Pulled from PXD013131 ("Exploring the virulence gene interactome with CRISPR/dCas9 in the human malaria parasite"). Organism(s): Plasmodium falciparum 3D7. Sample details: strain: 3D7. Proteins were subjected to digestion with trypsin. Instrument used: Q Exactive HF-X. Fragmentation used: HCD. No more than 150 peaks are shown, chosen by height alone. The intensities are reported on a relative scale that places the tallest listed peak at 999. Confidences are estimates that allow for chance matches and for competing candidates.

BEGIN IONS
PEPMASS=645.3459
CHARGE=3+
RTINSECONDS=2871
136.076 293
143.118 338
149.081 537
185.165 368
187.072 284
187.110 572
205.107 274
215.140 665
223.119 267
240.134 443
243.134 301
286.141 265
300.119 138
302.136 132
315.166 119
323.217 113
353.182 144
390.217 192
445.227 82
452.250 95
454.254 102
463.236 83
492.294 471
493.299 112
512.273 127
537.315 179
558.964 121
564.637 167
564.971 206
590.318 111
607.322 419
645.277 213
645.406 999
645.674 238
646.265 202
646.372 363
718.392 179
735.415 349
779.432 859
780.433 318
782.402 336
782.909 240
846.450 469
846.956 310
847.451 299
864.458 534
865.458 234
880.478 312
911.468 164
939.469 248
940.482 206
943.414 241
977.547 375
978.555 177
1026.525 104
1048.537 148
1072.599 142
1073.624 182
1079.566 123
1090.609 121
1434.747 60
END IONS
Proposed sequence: LEKETNELLEKDGFIR, probability 99%
Modified residues: none
Elemental formula: C85H140N22O29
Mass error: +0.1 ppm
Explained intensity: 39%
Organism: Plasmodium falciparum
Stretches of unproven order: L1-E2, T5-E7, G13-R16
Ion assignments: a2 215.140, y7 864.458, y4 492.294, y14++ 846.450, y5 607.322, y8 977.547, y6 735.415, y13++ 782.402, y14++ isotope 846.956, b2 243.134, y14++ 2nd isotope 847.451, b8-H2O 939.469, y13++ isotope 782.909, y7 isotope 865.458, y14+++ isotope 564.971, y6-NH3 718.392, y8 isotope 978.555, y14+++ 564.637, y9-H2O 1072.599, y9 1090.609, y4 isotope 493.299, y12 1434.747